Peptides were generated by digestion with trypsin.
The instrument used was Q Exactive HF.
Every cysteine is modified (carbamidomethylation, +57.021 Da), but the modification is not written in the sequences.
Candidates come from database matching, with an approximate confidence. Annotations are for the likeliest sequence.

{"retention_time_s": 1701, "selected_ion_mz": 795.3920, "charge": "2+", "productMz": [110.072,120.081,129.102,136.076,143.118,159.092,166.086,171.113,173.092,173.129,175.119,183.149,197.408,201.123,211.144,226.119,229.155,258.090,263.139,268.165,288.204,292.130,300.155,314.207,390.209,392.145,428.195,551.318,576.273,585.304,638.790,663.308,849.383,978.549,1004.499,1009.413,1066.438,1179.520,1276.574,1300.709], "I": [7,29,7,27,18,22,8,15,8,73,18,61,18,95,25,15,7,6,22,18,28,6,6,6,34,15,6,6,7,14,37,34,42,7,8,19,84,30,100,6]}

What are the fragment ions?
y1 +R at 175.119 | y3 +SQ at 390.209 | y5 +AD at 576.273 | y6 +S at 663.308 | y7 +W at 849.383 | y8 +C at 1009.413 | y9 +G at 1066.438 | y10 +L at 1179.520 | y11 +P at 1276.574 | y11²⁺ at 638.790 | b2 +SL at 201.123 | b3 +L at 314.207 | a2 at 173.129 | internal-LG-CO at 143.118 | internal-LG at 171.113 | internal-LP-CO at 183.149 | internal-LP at 211.144 | internal-PLG at 268.165 | internal-PLGC at 428.195 | imm(W) at 159.092

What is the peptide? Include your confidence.
#1 SLLPLGCWSADSQR	almost certain